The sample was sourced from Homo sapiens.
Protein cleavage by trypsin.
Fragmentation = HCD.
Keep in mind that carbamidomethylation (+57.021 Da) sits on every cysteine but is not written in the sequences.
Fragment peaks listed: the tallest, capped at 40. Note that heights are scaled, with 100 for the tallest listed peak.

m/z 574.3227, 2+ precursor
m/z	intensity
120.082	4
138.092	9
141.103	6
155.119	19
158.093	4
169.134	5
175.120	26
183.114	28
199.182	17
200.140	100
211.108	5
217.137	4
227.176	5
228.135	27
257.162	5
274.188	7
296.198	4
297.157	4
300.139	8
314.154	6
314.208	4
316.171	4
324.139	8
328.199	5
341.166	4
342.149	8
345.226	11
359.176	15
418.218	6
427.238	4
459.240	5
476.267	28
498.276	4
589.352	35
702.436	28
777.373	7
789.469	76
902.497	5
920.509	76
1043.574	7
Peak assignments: 175.120 -> y1 | 274.188 -> y2 | 345.226 -> y3 | 476.267 -> y4 | 589.352 -> y5 | 702.436 -> y6 | 789.469 -> y7 | 920.509 -> y8 | 228.135 -> b2 | 359.176 -> b3 | 158.093 -> y1-NH3 | 257.162 -> y2-NH3 | 328.199 -> y3-NH3 | 459.240 -> y4-NH3 | 902.497 -> y8-H2O | 211.108 -> b2-NH3 | 341.166 -> b3-H2O | 342.149 -> b3-NH3 | 200.140 -> a2 | 199.182 -> int. LL-CO | 227.176 -> int. LL | 296.198 -> int. SLL-H2O | 314.208 -> int. SLL | 316.171 -> int. LMA
Proposed sequence: NLMSLLMAVR
Probability: 0.99
Calculated mass: 1146.6253 Da
Source protein: Fanconi anemia group E protein (FANCE, Q9HB96)
Residues: 97-106
Measured neutral mass: 1146.631 Da